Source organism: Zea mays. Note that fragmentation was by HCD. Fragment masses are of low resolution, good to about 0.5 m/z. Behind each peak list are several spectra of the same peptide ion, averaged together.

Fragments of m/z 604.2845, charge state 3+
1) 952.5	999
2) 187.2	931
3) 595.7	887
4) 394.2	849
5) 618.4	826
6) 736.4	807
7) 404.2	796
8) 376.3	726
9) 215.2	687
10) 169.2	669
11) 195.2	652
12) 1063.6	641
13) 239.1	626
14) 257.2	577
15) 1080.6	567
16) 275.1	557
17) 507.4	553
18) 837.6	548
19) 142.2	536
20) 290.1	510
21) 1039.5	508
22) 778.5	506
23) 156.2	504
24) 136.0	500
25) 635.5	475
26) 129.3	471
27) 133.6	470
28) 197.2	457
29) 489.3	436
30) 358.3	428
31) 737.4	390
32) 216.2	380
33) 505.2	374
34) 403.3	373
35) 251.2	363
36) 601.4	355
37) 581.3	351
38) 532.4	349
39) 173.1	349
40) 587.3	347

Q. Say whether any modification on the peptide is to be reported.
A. Yes (carbamidomethylation on C4).

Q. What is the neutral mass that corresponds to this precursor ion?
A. Evaluating 3 × (m/z − 1.00728) gives 1809.832 Da.

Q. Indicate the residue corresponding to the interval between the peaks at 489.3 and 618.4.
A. The gap equals 129.1 and corresponds to glutamate (E), which has a residue mass of 129.0.

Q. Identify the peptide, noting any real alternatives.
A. ITNC[Carbamidomethyl]EIQDTTQIHTH (confidence 0.99)

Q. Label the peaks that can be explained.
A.
129.3 → y_2++
156.2 → y_1
187.2 → a_2
197.2 → b_2-H2O
215.2 → b_2
257.2 → y_2
394.2 → y_3
489.3 → b_4
507.4 → y_4
618.4 → b_5
635.5 → y_5
736.4 → y_6
737.4 → y_6 M+1
837.6 → y_7
952.5 → y_8
1080.6 → y_9

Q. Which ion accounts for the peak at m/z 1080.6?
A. Ion y_9 is the peak at m/z 1080.6: the last 9 residues (QDTTQIHTH), charge 1+.

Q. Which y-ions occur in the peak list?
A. y1, y2, y3, y4, y5, y6, y7, y8 and y9.

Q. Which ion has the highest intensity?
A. The peak at m/z 952.5 is the ion y_8, which here means the last 8 residues (DTTQIHTH), charge 1+.

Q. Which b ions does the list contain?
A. b2, b4 and b5.